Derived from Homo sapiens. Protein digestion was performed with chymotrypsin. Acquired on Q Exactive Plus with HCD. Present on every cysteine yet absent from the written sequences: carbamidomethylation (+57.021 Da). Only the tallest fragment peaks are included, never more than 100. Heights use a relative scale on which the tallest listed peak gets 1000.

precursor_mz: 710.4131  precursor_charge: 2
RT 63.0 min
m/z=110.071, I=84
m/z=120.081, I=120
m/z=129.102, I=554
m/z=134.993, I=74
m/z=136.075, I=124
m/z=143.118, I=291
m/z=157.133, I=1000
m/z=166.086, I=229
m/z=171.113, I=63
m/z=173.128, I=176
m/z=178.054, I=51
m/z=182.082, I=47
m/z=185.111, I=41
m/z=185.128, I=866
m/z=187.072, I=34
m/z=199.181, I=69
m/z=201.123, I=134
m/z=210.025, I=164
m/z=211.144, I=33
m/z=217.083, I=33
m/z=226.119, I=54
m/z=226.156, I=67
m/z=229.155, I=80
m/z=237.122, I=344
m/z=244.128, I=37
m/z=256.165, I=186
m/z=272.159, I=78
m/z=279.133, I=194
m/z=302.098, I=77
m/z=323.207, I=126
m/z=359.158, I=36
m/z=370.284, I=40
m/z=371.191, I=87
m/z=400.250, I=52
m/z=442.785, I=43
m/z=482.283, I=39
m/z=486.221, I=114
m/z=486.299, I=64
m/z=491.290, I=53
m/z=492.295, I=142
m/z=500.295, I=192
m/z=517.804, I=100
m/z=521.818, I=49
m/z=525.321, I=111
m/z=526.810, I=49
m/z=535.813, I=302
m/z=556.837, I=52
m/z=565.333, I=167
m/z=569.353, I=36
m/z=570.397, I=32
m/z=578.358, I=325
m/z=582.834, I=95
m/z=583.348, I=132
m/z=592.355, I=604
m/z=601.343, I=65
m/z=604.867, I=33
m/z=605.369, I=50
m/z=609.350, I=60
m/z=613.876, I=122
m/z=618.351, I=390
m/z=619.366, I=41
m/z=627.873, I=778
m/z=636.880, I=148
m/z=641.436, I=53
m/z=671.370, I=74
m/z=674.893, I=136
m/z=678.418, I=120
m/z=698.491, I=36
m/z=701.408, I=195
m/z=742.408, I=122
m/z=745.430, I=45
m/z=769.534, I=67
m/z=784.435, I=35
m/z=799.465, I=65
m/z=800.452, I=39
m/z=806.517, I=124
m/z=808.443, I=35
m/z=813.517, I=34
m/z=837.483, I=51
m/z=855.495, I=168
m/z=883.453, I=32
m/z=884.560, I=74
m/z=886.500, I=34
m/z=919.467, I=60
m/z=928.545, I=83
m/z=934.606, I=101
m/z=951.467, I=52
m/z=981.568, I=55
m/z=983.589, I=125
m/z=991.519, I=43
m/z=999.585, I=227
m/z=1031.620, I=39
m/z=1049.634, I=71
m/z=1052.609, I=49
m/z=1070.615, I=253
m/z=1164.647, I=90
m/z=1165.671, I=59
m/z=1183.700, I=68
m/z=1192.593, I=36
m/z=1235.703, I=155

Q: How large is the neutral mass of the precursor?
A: 1418.812 Da. Working: subtract the proton mass 1.00728 from the m/z, then multiply by 2.

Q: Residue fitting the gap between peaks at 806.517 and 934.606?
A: The separation is 128.089, consistent with lysine (K) at residue mass 128.095.

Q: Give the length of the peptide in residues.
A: 13 amino acid residues.

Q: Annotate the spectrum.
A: [(166.086, "y1"), (237.122, "y2"), (565.333, "y5"), (678.418, "y6"), (806.517, "y7"), (934.606, "y8"), (1049.634, "y9"), (525.321, "y9^2+"), (582.834, "y10^2+"), (1235.703, "y11"), (618.351, "y11^2+"), (674.893, "y12^2+"), (185.128, "b2"), (256.165, "b3"), (371.191, "b4"), (486.221, "b5"), (742.408, "b7"), (855.495, "b8"), (983.589, "b9"), (492.295, "b9^2+"), (1070.615, "b10"), (535.813, "b10^2+"), (1183.700, "b11"), (592.355, "b11^2+"), (627.873, "b12^2+"), (1031.620, "y9-18"), (609.350, "y11-18^2+"), (837.483, "b8-18"), (1052.609, "b10-18"), (526.810, "b10-18^2+"), (583.348, "b11-18^2+"), (157.133, "a2"), (701.408, "prec-18^2+"), (173.128, "internal SI-28"), (187.072, "internal AD"), (201.123, "internal SI"), (244.128, "internal DK"), (272.159, "internal SIA"), (302.098, "internal ADD"), (359.158, "internal DDK"), (370.284, "internal KKL"), (120.081, "imm. F")]

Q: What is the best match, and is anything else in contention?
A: {"ALADDKKLKSIAF": "very high"}

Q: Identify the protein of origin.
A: Core histone macro-H2A.1 (MACROH2A1, O75367), residues 296 to 308.

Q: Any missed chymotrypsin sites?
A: 2 in total, after L2 and L8.

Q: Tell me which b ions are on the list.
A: b2, b3, b4, b5, b7, b8, b9, b10, b11 and b12.

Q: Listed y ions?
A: y1, y2, y5, y6, y7, y8, y9, y10, y11 and y12.